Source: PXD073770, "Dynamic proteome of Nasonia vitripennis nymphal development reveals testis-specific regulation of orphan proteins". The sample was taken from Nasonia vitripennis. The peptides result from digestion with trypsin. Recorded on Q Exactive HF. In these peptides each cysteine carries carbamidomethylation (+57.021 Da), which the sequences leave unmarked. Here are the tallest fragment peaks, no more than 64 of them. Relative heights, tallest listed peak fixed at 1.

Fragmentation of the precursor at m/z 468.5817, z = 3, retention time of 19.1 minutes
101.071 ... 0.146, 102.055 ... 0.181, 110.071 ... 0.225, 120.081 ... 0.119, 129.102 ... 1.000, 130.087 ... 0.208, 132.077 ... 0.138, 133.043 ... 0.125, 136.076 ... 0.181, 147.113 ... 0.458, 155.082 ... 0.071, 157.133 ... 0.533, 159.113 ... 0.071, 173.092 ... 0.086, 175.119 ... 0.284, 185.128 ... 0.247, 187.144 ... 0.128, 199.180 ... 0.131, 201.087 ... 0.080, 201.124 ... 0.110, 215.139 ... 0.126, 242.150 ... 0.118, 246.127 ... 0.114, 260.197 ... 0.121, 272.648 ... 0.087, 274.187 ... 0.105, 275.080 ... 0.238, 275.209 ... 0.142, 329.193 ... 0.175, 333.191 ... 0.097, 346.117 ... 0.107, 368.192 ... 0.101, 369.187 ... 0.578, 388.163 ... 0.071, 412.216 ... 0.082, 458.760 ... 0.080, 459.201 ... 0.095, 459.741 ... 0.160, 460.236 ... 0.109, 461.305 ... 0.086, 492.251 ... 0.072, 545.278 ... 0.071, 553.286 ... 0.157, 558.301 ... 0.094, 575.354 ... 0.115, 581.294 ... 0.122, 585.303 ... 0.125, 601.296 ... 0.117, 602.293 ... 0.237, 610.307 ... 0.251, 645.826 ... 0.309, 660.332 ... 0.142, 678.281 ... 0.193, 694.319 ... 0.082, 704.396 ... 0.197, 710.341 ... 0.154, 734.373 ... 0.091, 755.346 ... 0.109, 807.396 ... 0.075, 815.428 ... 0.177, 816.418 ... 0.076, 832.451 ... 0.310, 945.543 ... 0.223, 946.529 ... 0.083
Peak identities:
- 147.11: y1
- 275.21: y2
- 461.31: y4
- 575.35: y5
- 704.40: y6
- 832.45: y7
- 945.54: y8
- 553.29: y9^2
- 610.31: y10^2
- 645.83: y11^2
- 185.13: b2
- 459.20: b4
- 129.10: y1-H2O
- 130.09: y1-NH3
- 815.43: y7-NH3
- 601.30: y10-H2O^2
- 157.13: a2
- 346.12: int ANC
- 388.16: int NCI
- 101.07: immonium Q
- 102.06: immonium E
- 133.04: immonium C(cam)
Peptide call: LANCIQENSVKK (99%)
Monoisotopic mass: 1402.7238 Da
Precursor error: -0.4 ppm
Cleavages seen: 10 of 11
Protein: Transgelin (100123559, A0A7M7G979)
Position in protein: 65-76
Precursor neutral mass: 1402.723 Da
Order not fixed by the main ion series: S9-V10